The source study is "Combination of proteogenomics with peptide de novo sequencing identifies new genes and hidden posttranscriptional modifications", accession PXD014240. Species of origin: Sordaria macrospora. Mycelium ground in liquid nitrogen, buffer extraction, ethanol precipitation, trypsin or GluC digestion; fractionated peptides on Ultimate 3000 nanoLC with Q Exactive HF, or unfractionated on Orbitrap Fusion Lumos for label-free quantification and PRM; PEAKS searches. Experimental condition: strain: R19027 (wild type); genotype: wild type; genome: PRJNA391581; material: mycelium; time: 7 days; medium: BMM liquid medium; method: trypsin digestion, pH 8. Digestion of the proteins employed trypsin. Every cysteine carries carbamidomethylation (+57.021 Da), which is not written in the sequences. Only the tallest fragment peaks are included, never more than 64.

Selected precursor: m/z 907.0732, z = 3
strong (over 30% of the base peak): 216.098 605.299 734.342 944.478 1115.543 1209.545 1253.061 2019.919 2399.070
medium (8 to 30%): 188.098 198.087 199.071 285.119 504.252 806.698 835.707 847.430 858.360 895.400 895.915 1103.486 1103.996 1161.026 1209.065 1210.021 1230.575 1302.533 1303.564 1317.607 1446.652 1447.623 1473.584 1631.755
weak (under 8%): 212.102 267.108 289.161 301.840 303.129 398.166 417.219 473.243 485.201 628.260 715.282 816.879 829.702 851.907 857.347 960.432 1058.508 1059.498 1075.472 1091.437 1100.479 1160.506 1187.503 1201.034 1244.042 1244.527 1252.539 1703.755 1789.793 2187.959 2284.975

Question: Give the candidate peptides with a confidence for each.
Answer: {"NTSPNGETESAGKESN(deam)GNPLETSGANR": "confident, 99%"}

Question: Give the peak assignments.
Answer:
mz,ion
198.087,b2-H2O
199.071,b2-NH3
212.102,int. PN
216.098,b2
285.119,b3-H2O
289.161,y2
303.129,b3
398.166,int. PNGE
417.219,y4
504.252,y5
605.299,y6
628.260,int. PNGETE
734.342,y7
847.430,y8
851.907,y17 2+
944.478,y9
1058.508,y10
1103.486,y22 2+
1103.996,y22 2+ isotope
1115.543,y11
1160.506,y23 2+
1230.575,y12
1244.042,y25-NH3 2+
1252.539,y25 2+
1317.607,y13
1446.652,y14
1631.755,y16
2019.919,y20
2187.959,y22-H2O
2284.975,b23-H2O
2399.070,y24-H2O

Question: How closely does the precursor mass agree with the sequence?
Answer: +0.5 ppm, based on a calculated m/z of 907.0728.